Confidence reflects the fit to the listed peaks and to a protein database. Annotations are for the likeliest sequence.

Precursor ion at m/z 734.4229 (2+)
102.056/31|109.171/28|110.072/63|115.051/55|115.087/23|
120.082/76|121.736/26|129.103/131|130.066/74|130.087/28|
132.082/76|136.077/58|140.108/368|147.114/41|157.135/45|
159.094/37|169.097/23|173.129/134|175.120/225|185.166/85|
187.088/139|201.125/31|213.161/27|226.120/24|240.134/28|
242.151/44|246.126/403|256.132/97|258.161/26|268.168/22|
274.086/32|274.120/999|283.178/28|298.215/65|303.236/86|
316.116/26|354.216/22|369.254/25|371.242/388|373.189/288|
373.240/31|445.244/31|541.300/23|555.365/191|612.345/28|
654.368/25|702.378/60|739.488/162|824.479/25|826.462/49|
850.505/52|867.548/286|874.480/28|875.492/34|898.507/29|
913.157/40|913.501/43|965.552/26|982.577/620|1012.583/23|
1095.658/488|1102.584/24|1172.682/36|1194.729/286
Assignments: 175.120 [y1 +R]; 371.242 [y3 +PV]; 555.365 [y4 +K(prop)]; 739.488 [y5 +K(prop)]; 867.548 [y6 +Q]; 982.577 [y7 +D]; 1095.658 [y8 +I]; 1194.729 [y9 +V]; 274.120 [b2 +SW]; 373.189 [b3 +V]; 354.216 [y3-17]; 965.552 [y7-17]; 246.126 [a2]; 185.166 [internal VI-28]; 213.161 [internal VI]; 369.254 [internal K(prop)K(prop)]; 541.300 [internal IDQK(prop)]; 159.094 [W immonium]
Candidates:
#1 SWVIDQK(prop)K(prop)PVR (0.90)
Mods: propionylation on K7 and propionylation on K8 | Chemical formula: C68H110N18O18 | Theoretical neutral mass: 1466.8245 Da | Error: +4.6 ppm | Share of listed intensity explained: 65% | Bonds covered: 8 of 10 | Source protein: Obg-like ATPase 1 (OLA1, Q9NTK5) | Protein's organism: Homo sapiens | Neutral mass: 1466.831 Da

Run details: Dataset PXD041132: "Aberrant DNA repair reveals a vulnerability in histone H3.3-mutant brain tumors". The material is from Homo sapiens. Sample details: strain: U2OS; material: cells (histone gel bands from total extract). Proteins were proteolysed with trypsin. Instrument and fragmentation method: Q Exactive HF, HCD.